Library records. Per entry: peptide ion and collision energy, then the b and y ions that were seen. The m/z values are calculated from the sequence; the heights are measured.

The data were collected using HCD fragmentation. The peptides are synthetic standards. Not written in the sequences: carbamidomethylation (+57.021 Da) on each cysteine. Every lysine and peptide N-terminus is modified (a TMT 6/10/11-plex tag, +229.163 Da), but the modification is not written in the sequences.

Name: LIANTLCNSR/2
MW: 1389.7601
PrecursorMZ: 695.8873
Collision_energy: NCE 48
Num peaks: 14
175.119 67 y1
262.151 17 y2
343.254 100 b1
376.194 9 y3
456.338 56 b2
527.375 42 b3
536.225 10 y4
641.418 50 b4
649.309 8 y5
742.466 23 b5
750.356 6 y6
864.399 3 y7
935.436 10 y8
1048.520 7 y9

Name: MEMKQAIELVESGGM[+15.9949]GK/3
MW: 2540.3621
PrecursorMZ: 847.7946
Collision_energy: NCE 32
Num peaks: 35
361.211 6 b1
376.276 12 y1
391.207 1 y6²⁺
433.297 22 y2
489.779 6 b4²⁺
490.253 8 b2
553.809 20 b5²⁺
580.333 2 y3
589.327 41 b6²⁺
621.294 3 b3
637.354 4 y4
645.869 34 b7²⁺
694.376 6 y5
710.391 100 b8²⁺
766.933 56 b9²⁺
781.408 9 y6
782.416 3 y13²⁺
816.467 29 b10²⁺
880.988 21 b11²⁺
910.450 10 y7
924.504 5 b12²⁺
953.015 2 b13²⁺
978.552 3 b4
981.526 4 b14²⁺
1009.519 5 y8
1083.554 1 b16²⁺
1106.610 6 b5
1122.603 3 y9
1177.647 6 b6
1251.645 3 y10
1290.731 5 b7
1364.729 2 y11
1419.774 6 b8
1532.858 3 b9
1631.927 2 b10

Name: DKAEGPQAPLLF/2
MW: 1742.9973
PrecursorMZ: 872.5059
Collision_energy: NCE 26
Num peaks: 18
279.170 8 y2
345.197 5 b1
489.307 35 y4
560.344 6 y5
592.837 13 b7²⁺
628.356 78 b8²⁺
676.882 14 b9²⁺
702.455 1 b2
733.424 93 b10²⁺
773.492 2 b3
785.456 2 y7
789.966 100 b11²⁺
842.477 3 y8
902.535 7 b4
959.556 3 b5
1184.668 6 b7
1255.705 23 b8
1399.815 2 y11

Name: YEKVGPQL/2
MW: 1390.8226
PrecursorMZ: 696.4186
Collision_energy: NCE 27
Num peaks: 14
357.213 19 y3
393.234 15 b1
414.235 12 y4
489.805 51 b4²⁺
513.303 5 y5
518.316 25 b5²⁺
522.276 18 b2
566.842 7 b6²⁺
630.871 100 b7²⁺
870.561 15 y6
879.534 8 b3
978.602 11 b4
999.604 7 y7
1035.624 11 b5

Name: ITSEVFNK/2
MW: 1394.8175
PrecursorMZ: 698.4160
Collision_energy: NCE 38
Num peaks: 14
343.254 63 b1
376.276 100 y1
444.302 25 b2
490.319 30 y2
531.334 18 b3
637.387 48 y3
660.377 65 b4
736.456 38 y4
759.445 48 b5
865.498 18 y5
906.513 24 b6
952.530 22 y6
1020.556 13 b7
1053.578 42 y7

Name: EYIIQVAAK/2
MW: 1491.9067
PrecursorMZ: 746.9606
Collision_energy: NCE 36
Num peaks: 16
359.213 71 b1
376.276 50 y1
447.313 43 y2
518.350 66 y3
522.276 100 b2
617.418 42 y4
635.360 96 b3
745.477 42 y5
748.444 54 b4
858.561 45 y6
876.503 61 b5
971.645 15 y7
975.571 31 b6
1046.608 20 b7
1117.646 9 b8
1134.708 16 y8

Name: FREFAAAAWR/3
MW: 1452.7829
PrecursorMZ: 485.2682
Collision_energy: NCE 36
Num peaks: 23
175.119 64 y1
267.173 26 b2²⁺
323.177 5 y6²⁺
331.695 17 b3²⁺
361.198 13 y2
377.239 10 b1
396.711 3 y7²⁺
405.229 7 b4²⁺
432.235 34 y3
440.748 13 b5²⁺
476.266 29 b6²⁺
503.272 49 y4
511.785 72 b7²⁺
539.283 2 y9²⁺
547.303 78 b8²⁺
574.310 62 y5
640.343 15 b9²⁺
645.347 100 y6
792.415 39 y7
921.458 11 y8
951.525 3 b6
1022.562 5 b7
1093.599 9 b8

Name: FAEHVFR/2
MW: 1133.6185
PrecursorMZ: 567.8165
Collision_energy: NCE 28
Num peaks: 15
175.119 100 y1
322.187 11 y2
357.692 63 b4²⁺
377.239 23 b1
407.226 43 b5²⁺
421.256 7 y3
448.276 13 b2
480.761 9 b6²⁺
558.315 63 y4
577.318 78 b3
687.357 9 y5
714.377 49 b4
758.394 21 y6
813.446 30 b5
960.514 32 b6

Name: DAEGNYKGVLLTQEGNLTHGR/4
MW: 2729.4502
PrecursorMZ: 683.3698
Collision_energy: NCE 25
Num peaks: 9
470.247 25 y4
647.346 50 b8²⁺
696.880 100 b9²⁺
697.374 50 y6
753.422 75 b10²⁺
754.395 75 y7
809.964 75 b11²⁺
860.488 50 b12²⁺
883.438 50 y8

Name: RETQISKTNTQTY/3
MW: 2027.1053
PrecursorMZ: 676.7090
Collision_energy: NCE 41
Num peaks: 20
182.081 100 y1
193.639 14 b1²⁺
258.161 17 b2²⁺
283.129 63 y2
308.684 13 b3²⁺
372.714 33 b4²⁺
386.271 17 b1
429.256 9 b5²⁺
472.772 13 b6²⁺
515.314 5 b2
616.362 31 b3
651.401 34 b7²⁺
701.925 19 b8²⁺
744.420 21 b4
758.946 88 b9²⁺
809.470 34 b10²⁺
857.504 12 b5
873.499 33 b11²⁺
944.536 10 b6
1171.616 6 y8

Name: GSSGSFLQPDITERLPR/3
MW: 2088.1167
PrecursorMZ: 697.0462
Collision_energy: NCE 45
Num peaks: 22
175.119 25 y1
271.182 9 y4²⁺
272.172 19 y2
287.192 8 b1
335.703 1 y5²⁺
374.224 9 b2
385.256 12 y3
386.227 1 y6²⁺
442.769 16 y7²⁺
461.256 9 b3
500.283 9 y8²⁺
518.277 29 b4
541.357 5 y4
548.809 4 y9²⁺
605.309 100 b5
752.378 55 b6
771.447 3 y6
865.462 12 b7
884.531 5 y7
993.520 6 b8
999.558 1 y8
1096.611 5 y9

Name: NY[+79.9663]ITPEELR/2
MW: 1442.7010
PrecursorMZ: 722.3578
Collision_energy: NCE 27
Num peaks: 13
175.119 41 y1
288.203 100 y2
344.213 10 b1
417.246 33 y3
587.243 10 b2
643.341 41 y5
744.389 16 y6
801.375 50 b4
857.473 8 y7
1027.470 27 b6
1100.502 7 y8
1156.512 57 b7
1269.597 18 b8

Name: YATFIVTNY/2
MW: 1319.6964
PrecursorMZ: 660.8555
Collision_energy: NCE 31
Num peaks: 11
182.081 4 y1
296.124 9 y2
393.234 2 b1
397.172 5 y3
464.271 4 b2
565.318 15 b3
712.387 87 b4
825.471 100 b5
924.539 37 b6
1025.587 10 b7
1139.630 1 b8

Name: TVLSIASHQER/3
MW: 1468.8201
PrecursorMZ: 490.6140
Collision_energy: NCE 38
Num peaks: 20
175.119 24 y1
285.143 31 y4²⁺
304.162 10 y2
328.659 19 y5²⁺
331.218 19 b1
364.178 12 y6²⁺
420.720 2 y7²⁺
430.286 62 b2
432.220 33 y3
543.370 59 b3
569.279 29 y4
630.402 100 b4
656.311 53 y5
727.348 58 y6
743.486 12 b5
814.524 9 b6
840.432 6 y7
901.556 4 b7
927.464 8 y8
1040.548 1 y9